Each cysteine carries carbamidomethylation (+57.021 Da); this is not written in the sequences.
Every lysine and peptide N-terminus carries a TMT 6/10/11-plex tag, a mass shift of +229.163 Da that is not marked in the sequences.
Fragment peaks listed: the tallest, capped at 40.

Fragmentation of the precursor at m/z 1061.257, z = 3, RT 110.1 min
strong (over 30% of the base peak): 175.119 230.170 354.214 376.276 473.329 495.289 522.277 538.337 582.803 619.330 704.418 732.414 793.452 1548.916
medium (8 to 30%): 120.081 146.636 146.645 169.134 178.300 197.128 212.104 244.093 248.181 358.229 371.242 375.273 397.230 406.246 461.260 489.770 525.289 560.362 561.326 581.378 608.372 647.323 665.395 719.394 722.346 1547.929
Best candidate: QHLGQQGADEEVIPVTQETVVLPIPVR (very high, 99%)
Modified residues: only the fixed ones | Monoisotopic mass: 3180.7346 Da | Bonds covered: 14 of 26 | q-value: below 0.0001 | Stretches of unproven order: E11-I13, P14-L22, P23-I24, P25-V26
Peak annotations: 175.12 is y1, 230.17 is whole tag, 244.09 is internal GAD, 354.21 is y3-NH3, 358.23 is b1, 371.24 is y3, 397.23 is b5++, 461.26 is b6++, 489.77 is b7++, 495.29 is b2, 525.29 is b8++, 581.38 is y5, 582.80 is b9++, 608.37 is b3, 647.32 is b10++, 665.40 is b4, 793.45 is b5, 1547.93 is y14

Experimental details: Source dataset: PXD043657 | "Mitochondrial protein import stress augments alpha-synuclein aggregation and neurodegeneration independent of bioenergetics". The sample is from Mus musculus. Conditions of this sample: material: spinal cord, Triton X-100 insoluble fraction; extract: 0.5% Triton X-100 insoluble fraction. The digesting enzyme was trypsin. The mass spectrometer used for acquisition was Orbitrap Fusion Lumos.